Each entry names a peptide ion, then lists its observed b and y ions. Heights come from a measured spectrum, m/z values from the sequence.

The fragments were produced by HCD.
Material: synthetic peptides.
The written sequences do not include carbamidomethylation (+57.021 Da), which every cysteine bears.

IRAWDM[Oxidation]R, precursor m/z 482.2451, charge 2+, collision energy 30
175.119 51 y1+
270.192 35 b2+
321.672 7 b5++
322.154 400 y2+
341.230 11 b3+
425.703 9 y6++
437.181 3 y3+
527.309 20 b4+
623.261 11 y4+
642.336 999 b5+
694.298 52 y5+
789.371 18 b6+

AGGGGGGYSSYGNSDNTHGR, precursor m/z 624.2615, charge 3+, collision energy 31
129.066 455 b2+
175.119 185 y1+
186.087 305 b3+
232.140 548 y2+
243.109 129 b4+
292.649 72 y5++
300.130 77 b5+
369.199 429 y3+
393.678 92 y7++
450.700 117 y8++
470.247 149 y4+
479.210 439 y9++
560.742 535 y10++
577.237 97 b8+
584.290 329 y5+
604.258 500 y11++
647.774 999 y12++
699.317 185 y6+
729.306 325 y13++
757.816 253 y14++
786.327 737 y15++
786.349 737 y7+
814.838 239 y16++
843.349 295 y17++
871.859 197 y18++
900.370 470 y19++
900.392 470 y8+
957.413 800 y9+
1120.477 210 y10+
1207.509 239 y11+

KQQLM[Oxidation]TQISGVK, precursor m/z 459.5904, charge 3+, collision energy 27
147.113 215 y1+
246.181 36 y2+
249.655 69 b4++
252.163 28 y5++
257.161 51 b2+
303.203 142 y3+
316.192 17 y6++
323.173 220 b5++
366.716 58 y7++
373.697 148 b6++
385.219 279 b3+
390.235 707 y4+
437.726 24 b7++
440.234 55 y8++
494.268 13 b8++
496.776 43 y9++
498.303 660 b4+
503.319 999 y5+
537.784 8 b9++
615.829 25 b11++
631.377 268 y6+
645.339 181 b5+
732.425 587 y7+
746.387 53 b6+
874.445 89 b7+
879.460 44 y8+
1131.583 8 b10+

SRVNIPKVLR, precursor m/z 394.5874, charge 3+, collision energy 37
175.119 294 y1+
229.130 20 b4++
244.140 113 b2+
288.203 109 y2+
306.713 56 y5++
343.209 88 b3+
387.271 347 y3+
457.252 999 b4+
515.366 353 y4+
570.336 137 b5+
612.419 537 y5+
795.484 11 b7+
839.546 13 y7+

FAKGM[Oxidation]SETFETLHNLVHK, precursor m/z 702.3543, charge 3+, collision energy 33
147.113 980 y1+
219.113 170 b2+
284.172 999 y2+
374.217 174 y6++
496.324 102 y4+
610.367 488 y5+
619.338 112 y10++
747.426 842 y6+
777.899 168 y13++
805.369 406 b14++
861.911 338 b15++
879.928 564 y15++
911.446 172 b16++
943.975 194 y16++
1015.455 164 b9+
1090.600 160 y9+

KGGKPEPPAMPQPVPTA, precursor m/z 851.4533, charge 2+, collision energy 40
186.124 75 b2+
191.103 350 y2+
243.145 44 b3+
288.155 999 y3+
371.240 281 b4+
387.224 17 y4+
396.224 30 b8++
431.743 72 b9++
468.293 104 b5+
484.277 23 y5+
497.263 132 b10++
545.789 34 b11++
597.336 182 b6+
609.819 46 b12++
658.345 13 b13++
694.388 67 b7+
791.441 37 b8+
862.478 108 b9+
993.519 363 b10+
1090.571 38 b11+
1218.630 91 b12+

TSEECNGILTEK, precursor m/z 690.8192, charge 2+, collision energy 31
147.113 625 y1+
189.087 549 b2+
276.155 353 y2+
318.130 133 b3+
377.203 999 y3+
447.172 128 b4+
490.287 917 y4+
532.258 86 y9++
603.371 163 y5+
660.393 422 y6+
774.436 543 y7+
934.466 851 y8+
1063.509 704 y9+
1192.551 424 y10+

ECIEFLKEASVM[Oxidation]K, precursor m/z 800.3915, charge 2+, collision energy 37
147.113 155 y1+
290.081 999 b2+
294.148 464 y2+
393.217 57 y3+
403.165 265 b3+
461.257 10 y8++
480.249 120 y4+
532.207 132 b4+
534.792 20 y9++
551.286 97 y5+
599.313 44 y10++
655.855 8 y11++
679.276 73 b5+
680.328 114 y6+
792.360 41 b6+
808.423 130 y7+
920.455 22 b7+
921.507 92 y8+
1049.497 36 b8+
1068.576 67 y9+
1120.534 27 b9+
1197.618 59 y10+
1207.566 30 b10+
1310.702 23 y11+

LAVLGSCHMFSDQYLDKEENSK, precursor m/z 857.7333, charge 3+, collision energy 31
147.113 99 y1+
185.128 999 b2+
234.145 96 y2+
284.197 622 b3+
348.188 161 y3+
367.688 47 y6++
397.281 29 b4+
425.201 31 y7++
477.230 159 y4+
481.743 55 y8++
563.275 74 y9++
606.273 174 y5+
627.304 49 y10++
684.818 11 y11++
723.829 10 b13++
728.334 24 y12++
734.368 270 y6+
801.868 41 y13++
805.361 26 b14++
838.424 26 b8+
849.395 315 y7+
867.388 36 y14++
935.917 108 y15++
962.479 211 y8+
969.464 34 b9+
1015.933 74 y16++
1059.449 74 y17++
1087.959 388 y18++
1116.533 32 b10+
1125.542 105 y9+
1144.502 286 y19++
1194.036 97 y20++
1229.554 49 y21++
1253.601 64 y10+
1318.592 49 b12+
1368.628 36 y11+
1446.650 40 b13+
1455.660 80 y12+
1602.728 87 y13+
1609.714 15 b14+
1733.769 46 y14+

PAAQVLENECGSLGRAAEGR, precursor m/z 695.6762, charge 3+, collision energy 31
169.097 673 b2+
175.119 115 y1+
232.140 252 y2+
240.134 518 b3+
252.132 20 y5++
358.694 27 y7++
368.193 624 b4+
467.261 298 b5+
487.262 41 y10++
503.257 50 y5+
567.278 145 y11++
580.345 68 b6+
631.799 74 y12++
688.820 316 y13++
709.388 30 b7+
753.342 421 y14++
809.884 999 y15++
859.418 681 y16++
923.447 273 y17++
958.966 435 y18++
994.484 257 y19++